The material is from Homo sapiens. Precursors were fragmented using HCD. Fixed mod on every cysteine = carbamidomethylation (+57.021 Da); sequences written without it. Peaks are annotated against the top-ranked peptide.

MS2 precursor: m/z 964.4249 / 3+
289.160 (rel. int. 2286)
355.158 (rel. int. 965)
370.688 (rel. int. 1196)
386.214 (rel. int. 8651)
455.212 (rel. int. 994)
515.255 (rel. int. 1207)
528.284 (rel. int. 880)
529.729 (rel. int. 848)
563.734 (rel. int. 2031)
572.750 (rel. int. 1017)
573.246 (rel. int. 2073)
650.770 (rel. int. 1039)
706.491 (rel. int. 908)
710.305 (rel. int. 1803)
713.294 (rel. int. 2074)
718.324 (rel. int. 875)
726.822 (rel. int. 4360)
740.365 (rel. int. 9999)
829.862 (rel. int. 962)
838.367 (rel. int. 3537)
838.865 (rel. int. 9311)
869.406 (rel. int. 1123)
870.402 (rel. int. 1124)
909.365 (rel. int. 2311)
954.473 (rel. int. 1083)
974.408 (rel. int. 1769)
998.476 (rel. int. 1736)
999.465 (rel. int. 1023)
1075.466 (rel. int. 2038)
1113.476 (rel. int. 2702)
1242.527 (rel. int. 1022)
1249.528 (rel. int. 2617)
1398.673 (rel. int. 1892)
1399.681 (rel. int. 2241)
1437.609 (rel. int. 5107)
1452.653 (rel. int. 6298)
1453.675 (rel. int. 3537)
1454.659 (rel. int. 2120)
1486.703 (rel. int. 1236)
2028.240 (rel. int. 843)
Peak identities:
  740.365 y6
  386.214 y3
  1452.653 y12
  726.822 y12++
  1113.476 y9
  289.160 y2
  713.294 int. PLEDEE
  515.255 y4
  370.688 y6++
  870.402 y7 isotope
  869.406 y7
  1242.527 y10
  455.212 int. PLED
  355.158 int. EPQ
  718.324 y12-NH3++
Interpretation: [+42.0106]-RGTGSGEDSSTSSSTPLEDEEPQEPNR [probable]
Modifications: acetylation on the N-terminus | Elemental formula: C113H179N35O54 | Calculated monoisotopic mass: 2890.2337 Da | Intensity explained: 45% | Protein: Reticulon-2 (RTN2, O75298) | Location: 152-178